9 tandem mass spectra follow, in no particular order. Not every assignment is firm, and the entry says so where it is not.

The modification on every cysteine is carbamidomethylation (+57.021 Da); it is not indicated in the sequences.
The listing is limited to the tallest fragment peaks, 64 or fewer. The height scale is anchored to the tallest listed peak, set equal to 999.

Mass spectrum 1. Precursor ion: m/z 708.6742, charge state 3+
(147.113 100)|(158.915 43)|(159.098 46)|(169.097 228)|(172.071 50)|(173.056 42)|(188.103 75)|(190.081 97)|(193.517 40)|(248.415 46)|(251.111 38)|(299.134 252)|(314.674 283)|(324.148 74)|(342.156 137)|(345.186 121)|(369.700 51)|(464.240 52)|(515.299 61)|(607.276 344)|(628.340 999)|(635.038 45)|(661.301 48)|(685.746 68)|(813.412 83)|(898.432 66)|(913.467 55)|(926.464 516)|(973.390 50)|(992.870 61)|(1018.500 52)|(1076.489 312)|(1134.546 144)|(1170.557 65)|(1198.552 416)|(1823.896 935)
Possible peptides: {"DGQP[+15.9949]GLRGESGQP[+15.9949]GQP[+15.9949]GLP[+15.9949]GR": "very low"}
Matched peaks: 173.056 b(2); 299.134 internal-GQP[+15.9949]; 314.674 y(6)^2; 345.186 y(3); 515.299 y(5); 628.340 y(6); 813.412 y(8); 926.464 y(9); 1198.552 b(12); 1823.896 y(18)

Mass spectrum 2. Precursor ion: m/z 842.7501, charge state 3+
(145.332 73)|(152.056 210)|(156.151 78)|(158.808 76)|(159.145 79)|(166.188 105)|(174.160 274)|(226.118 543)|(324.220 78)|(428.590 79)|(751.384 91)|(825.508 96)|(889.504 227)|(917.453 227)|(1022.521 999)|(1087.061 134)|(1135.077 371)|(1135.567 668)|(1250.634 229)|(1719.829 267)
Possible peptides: {"EQPQPINPAFESSPN[+0.9840]SFNLRPR": "low", "EQPQPIN[+0.9840]PAFESSPNSFNLRPR": "very low"}
Matched peaks (best match): 226.118 internal-QP; 889.504 y(7); 917.453 y(16)^2; 1022.521 y(18)^2; 1135.077 y(20)^2

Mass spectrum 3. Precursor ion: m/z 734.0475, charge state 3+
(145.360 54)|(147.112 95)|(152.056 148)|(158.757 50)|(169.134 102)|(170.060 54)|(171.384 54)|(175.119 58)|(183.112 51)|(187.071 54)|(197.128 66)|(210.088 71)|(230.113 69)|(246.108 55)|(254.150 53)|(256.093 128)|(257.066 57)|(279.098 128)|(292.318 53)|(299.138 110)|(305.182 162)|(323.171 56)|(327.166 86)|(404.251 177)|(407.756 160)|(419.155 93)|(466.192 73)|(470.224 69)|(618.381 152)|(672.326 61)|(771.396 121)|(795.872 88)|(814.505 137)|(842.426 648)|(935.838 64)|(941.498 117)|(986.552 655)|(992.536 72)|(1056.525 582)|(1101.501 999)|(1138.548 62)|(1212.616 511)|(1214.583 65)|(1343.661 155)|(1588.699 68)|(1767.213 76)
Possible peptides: {"YYLRDGFGEIN[+0.9840]GPVTIVTGK": "fairly high"}
Monoisotopic mass: 2199.1212 Da
Protein's organism: Caenorhabditis elegans
Order not fixed by the main ion series: Y1-E9, N11-G12, P13-V14, T15-I16, T18-G19
Matched peaks: 147.112 y(1); 254.150 internal-GPV; 299.138 a(2); 305.182 y(3); 404.251 y(4); 407.756 y(8)^2; 618.381 y(6); 814.505 y(8); 986.552 y(10); 1101.501 b(9); 1214.583 b(10)

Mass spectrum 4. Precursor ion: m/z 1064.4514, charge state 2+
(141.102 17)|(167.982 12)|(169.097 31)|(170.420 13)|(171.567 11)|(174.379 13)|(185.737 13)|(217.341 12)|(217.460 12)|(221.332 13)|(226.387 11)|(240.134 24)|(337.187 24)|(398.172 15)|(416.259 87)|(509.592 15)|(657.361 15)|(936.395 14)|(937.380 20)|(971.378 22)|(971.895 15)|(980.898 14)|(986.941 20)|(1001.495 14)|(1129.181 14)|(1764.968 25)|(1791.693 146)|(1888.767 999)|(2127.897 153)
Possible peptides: {"PAAPPSSEENEEDEDDGAIR": "low"}
Matched peaks: 141.102 a(2); 169.097 b(2); 240.134 b(3); 337.187 b(4); 416.259 y(4); 971.895 y(18)-17^2; 1791.693 y(16); 1888.767 y(17); 2127.897 p

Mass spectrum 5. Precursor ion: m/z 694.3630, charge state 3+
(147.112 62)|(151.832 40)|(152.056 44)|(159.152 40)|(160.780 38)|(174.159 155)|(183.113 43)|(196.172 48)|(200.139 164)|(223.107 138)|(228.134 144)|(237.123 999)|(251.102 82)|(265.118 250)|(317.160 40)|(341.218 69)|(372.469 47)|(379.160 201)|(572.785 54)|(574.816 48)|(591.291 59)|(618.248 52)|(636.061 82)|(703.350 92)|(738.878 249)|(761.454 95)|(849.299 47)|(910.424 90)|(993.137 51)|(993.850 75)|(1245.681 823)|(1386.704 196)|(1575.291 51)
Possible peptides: {"TYNIIACPN[+0.9840]SGKPYALVAK": "fairly high"}
Monoisotopic mass: 2080.0663 Da
Protein's organism: Caenorhabditis elegans
Order not fixed by the main ion series: T1-Y2, A6-C7, N9-K12, P13-A18
Matched peaks: 147.112 y(1); 200.139 y(2)-18; 228.134 internal-NI; 237.123 a(2); 265.118 b(2); 341.218 internal-NII; 379.160 b(3); 574.816 y(11)^2; 738.878 y(14)^2; 761.454 y(7); 1245.681 y(12)

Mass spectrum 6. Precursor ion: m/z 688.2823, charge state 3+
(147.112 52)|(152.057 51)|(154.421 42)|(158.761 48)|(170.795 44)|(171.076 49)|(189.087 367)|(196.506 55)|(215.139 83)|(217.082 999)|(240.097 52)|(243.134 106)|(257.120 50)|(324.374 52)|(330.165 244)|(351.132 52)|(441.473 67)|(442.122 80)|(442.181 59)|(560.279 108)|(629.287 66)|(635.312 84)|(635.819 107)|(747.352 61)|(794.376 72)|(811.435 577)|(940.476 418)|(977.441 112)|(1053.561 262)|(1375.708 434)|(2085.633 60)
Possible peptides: unassigned

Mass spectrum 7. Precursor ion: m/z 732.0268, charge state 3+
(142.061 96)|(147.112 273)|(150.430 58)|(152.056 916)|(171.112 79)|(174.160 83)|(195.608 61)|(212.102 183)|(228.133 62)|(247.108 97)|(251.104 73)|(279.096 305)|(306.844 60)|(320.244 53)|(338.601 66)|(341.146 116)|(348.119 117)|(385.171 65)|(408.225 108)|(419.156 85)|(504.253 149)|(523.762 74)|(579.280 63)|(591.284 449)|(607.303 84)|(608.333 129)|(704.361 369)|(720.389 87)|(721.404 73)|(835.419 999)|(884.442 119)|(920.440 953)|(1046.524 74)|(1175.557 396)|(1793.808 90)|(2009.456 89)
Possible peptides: {"[+27.9949]-HRVWLDPNEVSEISGANSR": "medium"}
Matched peaks: 212.102 internal-PN; 341.146 internal-PNE; 504.253 y(5); 523.762 b(8)^2; 579.280 b(9)-18^2; 591.284 y(6); 607.303 b(4); 704.361 y(7); 720.389 b(5); 835.419 b(6); 920.440 y(9); 1046.524 b(8); 1175.557 b(9)

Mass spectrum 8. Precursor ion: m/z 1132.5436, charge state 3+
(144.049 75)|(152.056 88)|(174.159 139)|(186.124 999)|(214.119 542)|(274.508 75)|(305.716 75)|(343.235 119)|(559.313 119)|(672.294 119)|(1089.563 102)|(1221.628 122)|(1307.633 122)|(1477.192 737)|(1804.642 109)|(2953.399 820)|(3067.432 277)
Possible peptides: {"NVLDPDSESRYPQITGESVSMLSQMASEPVK isolated at M+1": "low"}
Matched peaks: 186.124 a(2); 214.119 b(2); 343.235 y(3); 559.313 y(5); 672.294 internal-PDSESR; 1089.563 y(10); 1307.633 y(12); 1477.192 y(27)^2; 2953.399 y(27)

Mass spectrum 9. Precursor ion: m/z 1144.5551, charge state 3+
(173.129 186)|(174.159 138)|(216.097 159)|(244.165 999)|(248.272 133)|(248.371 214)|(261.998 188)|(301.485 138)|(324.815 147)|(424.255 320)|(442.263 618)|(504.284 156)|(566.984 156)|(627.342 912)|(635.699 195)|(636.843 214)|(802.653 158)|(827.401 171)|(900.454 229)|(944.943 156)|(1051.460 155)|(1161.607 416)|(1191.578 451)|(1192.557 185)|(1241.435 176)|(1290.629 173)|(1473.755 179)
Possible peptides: {"TVINTLQSTAMSFDTVSENTVYQCIGQPTPK isolated at M+1": "low"}
Matched peaks: 173.129 a(2); 216.097 internal-NT; 244.165 y(2); 424.255 y(4)-18; 442.263 y(4); 627.342 y(6); 900.454 y(8); 1191.578 y(10); 1290.629 y(11)

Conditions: This one is from Caenorhabditis elegans. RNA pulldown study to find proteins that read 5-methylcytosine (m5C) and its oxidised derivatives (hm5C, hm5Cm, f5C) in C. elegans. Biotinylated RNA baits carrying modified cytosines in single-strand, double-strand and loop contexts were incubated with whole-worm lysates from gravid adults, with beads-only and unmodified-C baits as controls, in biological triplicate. Peptides were generated by digestion with trypsin. Spectrometer: Q Exactive. Note that fragments of known charge are reported as if singly charged.